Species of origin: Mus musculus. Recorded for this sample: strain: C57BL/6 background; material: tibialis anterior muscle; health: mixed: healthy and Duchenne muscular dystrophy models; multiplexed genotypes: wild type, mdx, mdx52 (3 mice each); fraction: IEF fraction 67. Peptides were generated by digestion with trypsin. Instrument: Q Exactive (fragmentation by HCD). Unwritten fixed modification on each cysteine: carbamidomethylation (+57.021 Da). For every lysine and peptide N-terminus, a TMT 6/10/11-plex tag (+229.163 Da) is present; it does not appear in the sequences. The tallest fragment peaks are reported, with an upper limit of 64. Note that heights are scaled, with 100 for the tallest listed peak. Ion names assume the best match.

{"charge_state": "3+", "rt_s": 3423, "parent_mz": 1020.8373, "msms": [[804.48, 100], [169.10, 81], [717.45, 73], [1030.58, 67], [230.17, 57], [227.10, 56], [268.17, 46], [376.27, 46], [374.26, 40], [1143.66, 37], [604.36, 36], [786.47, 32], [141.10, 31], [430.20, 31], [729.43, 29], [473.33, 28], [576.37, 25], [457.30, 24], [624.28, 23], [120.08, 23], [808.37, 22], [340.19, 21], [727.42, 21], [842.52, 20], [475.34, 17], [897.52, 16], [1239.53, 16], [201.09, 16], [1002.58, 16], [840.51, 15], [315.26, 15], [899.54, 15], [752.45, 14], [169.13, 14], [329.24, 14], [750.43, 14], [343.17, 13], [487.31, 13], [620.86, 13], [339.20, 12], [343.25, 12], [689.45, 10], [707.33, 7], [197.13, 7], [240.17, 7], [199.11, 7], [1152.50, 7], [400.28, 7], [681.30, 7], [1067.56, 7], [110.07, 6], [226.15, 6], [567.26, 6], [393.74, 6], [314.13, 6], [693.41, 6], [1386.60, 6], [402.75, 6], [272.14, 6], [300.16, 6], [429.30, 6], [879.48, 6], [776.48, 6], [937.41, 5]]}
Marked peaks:
272.14 y2
343.17 y3
430.20 y4
567.26 y5
624.28 y6
343.25 b1
457.30 b2
604.36 b3
717.45 b4
804.48 b5
1030.58 b7
1143.66 b8
707.33 y7-CH4SO
808.37 y8-CH4SO
937.41 y9-CH4SO
1152.50 y11-CH4SO
1239.53 y12-CH4SO
1386.60 y13-CH4SO
786.47 b5-H2O
315.26 a1
429.30 a2
576.37 a3
689.45 a4
776.48 a5
1002.58 a7
268.17 internal-PAV
300.16 internal-VAE
314.13 internal-SPE
339.20 internal-PAVA
340.19 internal-PEL
110.07 imm H
120.08 imm F
230.17 tag ion
Shortlist:
- LNFLSPELPAVAEFSTNETM[Oxidation]GHSAD[Dehydrated]R | very weak, 35%
Neutral mass: 3059.490 Da